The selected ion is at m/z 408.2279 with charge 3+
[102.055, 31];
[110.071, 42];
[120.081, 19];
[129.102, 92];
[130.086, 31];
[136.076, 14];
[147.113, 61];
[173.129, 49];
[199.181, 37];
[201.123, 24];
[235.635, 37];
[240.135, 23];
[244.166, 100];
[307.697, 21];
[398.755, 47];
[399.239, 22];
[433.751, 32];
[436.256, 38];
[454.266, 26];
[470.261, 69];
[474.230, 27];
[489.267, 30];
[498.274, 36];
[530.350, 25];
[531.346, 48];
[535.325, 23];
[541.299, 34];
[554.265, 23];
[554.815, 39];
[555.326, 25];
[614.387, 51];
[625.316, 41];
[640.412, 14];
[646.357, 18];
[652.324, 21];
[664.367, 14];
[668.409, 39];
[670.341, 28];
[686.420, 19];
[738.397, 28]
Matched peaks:
y1 +K: 147.11
y2 +P: 244.17
y4 +PE: 470.26
y4^2+: 235.64
y5 +A: 541.30
y6 +E: 670.34
b4: 454.27
y1-18: 129.10
y1-17: 130.09
y6-18: 652.32
b2-18: 240.14
b4-18: 436.26
b5-18: 535.33
b6-18: 664.37
a1: 102.06
Top candidate: EKPVVEAPEPK
Confidence in the match: 0.99
Not ruled out: none in contention
Modified residues: none
Formula: C55H91N13O18
Mass error: +1.1 ppm
Species: Cellulophaga lytica
Precursor neutral mass: 1221.662 Da
Residues whose order the peaks leave open: E1-V4, P8-E9

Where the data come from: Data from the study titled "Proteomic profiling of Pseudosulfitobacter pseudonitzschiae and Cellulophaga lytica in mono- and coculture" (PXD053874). Species in the dataset: Cellulophaga lytica and Pseudosulfitobacter pseudonitzschiae. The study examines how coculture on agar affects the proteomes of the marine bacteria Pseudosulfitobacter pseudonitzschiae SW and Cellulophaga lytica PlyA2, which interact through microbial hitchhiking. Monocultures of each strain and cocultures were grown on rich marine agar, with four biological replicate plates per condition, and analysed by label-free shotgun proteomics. Sample details: material: cells from agar colonies; medium: RMAR agar (1.2% agar). Protein digestion was performed with trypsin. Mass spectrometer Orbitrap Exploris 480, fragmentation HCD.